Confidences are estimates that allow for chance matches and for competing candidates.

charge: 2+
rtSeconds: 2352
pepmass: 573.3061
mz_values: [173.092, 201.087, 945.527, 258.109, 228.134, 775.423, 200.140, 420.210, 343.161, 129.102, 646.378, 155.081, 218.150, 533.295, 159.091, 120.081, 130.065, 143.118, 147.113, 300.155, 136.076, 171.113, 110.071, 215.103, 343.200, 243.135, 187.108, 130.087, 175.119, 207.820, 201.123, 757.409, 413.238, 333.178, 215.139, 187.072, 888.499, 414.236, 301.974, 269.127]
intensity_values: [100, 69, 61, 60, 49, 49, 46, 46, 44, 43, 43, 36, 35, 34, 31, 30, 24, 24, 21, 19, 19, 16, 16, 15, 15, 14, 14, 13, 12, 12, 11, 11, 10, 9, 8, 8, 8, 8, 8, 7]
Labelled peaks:
| m/z | ion |
|---|---|
| 147.113 | y1 +K |
| 218.150 | y2 +A |
| 333.178 | y3 +D |
| 420.210 | y4 +S |
| 533.295 | y5 +L |
| 646.378 | y6 +L |
| 775.423 | y7 +E |
| 888.499 | y8 +L |
| 945.527 | y9 +G |
| 201.087 | b2 +AE |
| 258.109 | b3 +G |
| 129.102 | y1-H2O |
| 130.087 | y1-NH3 |
| 200.140 | y2-H2O |
| 201.123 | y2-NH3 |
| 757.409 | y7-H2O |
| 173.092 | a2 |
| 143.118 | int GL-CO |
| 171.113 | int GL |
| 187.072 | int EG |
| 215.139 | int LE-CO |
| 243.135 | int LE |
| 300.155 | int EGL |
| 413.238 | int GLEL |
Proposed peptides:
1. AEGLELLSDAK (99%)
Modifications: none; Formula: C49H84N12O19; Mass error: +0.1 ppm; Explained intensity: 69%; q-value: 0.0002

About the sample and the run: Peptides were generated by digestion with trypsin. Precursors were fragmented using HCD; instrument: Q Exactive.